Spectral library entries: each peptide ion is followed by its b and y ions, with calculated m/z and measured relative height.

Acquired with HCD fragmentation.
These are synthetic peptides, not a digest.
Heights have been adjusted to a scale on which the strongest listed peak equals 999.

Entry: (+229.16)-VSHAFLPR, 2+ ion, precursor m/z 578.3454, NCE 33
175.119	635	y1
272.172	576	y2
312.687	611	b4 2+
329.239	835	b1
385.256	129	y3
386.221	881	b5 2+
416.271	294	b2
442.763	341	b6 2+
532.324	176	y4
553.330	282	b3
603.361	294	y5
624.367	517	b4
740.420	200	y6
771.435	740	b5
827.452	964	y7
884.519	999	b6

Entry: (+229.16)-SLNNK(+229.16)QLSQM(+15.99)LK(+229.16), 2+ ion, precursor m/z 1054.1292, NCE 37
317.202	375	b1
376.276	999	y1
430.286	329	b2
489.360	613	y2
544.329	227	b3
636.395	148	y3
658.372	216	b4
736.435	227	b9 2+
1015.630	500	b5
1143.689	579	b6
1256.773	318	b7
1343.805	284	b8
1471.863	227	b9

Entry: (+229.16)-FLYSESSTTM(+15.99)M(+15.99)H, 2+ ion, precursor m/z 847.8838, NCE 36
156.077	999	y1
303.112	150	y2
377.239	310	b1
490.323	290	b2
653.386	310	b3
740.418	200	b4
869.461	340	b5
956.493	250	b6
1043.525	130	b7
1144.572	110	b8
1245.620	80	b9

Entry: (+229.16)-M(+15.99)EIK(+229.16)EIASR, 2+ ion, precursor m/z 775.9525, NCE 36
175.119	969	y1
262.151	170	y2
333.188	240	y3
377.206	140	b1
446.272	999	y4
466.790	60	y6 2+
506.248	130	b2
523.332	350	y7 2+
553.320	50	b5 2+
575.315	180	y5
587.853	210	y8 2+
609.862	70	b6 2+
619.332	60	b3
645.381	140	b7 2+
688.897	110	b8 2+
932.573	230	y6
976.590	40	b4
1045.657	390	y7
1105.633	70	b5
1174.699	519	y8
1289.754	30	b7
1376.786	100	b8

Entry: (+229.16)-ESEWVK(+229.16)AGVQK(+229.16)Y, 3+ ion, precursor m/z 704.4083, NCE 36
182.081	121	y1
359.213	483	b1
446.245	154	b2
539.339	384	y2
575.287	845	b3
609.350	791	b6 2+
626.395	494	y7 2+
644.869	505	b7 2+
667.398	571	y3
673.379	527	b8 2+
675.929	241	y8 2+
722.914	461	b9 2+
761.367	779	b4
766.466	241	y4
768.969	417	y9 2+
786.943	428	b10 2+
823.488	823	y5
833.490	187	y10 2+
860.435	615	b5
877.006	603	y11 2+
894.525	999	y6
1217.693	77	b6
1288.730	132	b7
1345.752	110	b8
1572.879	55	b10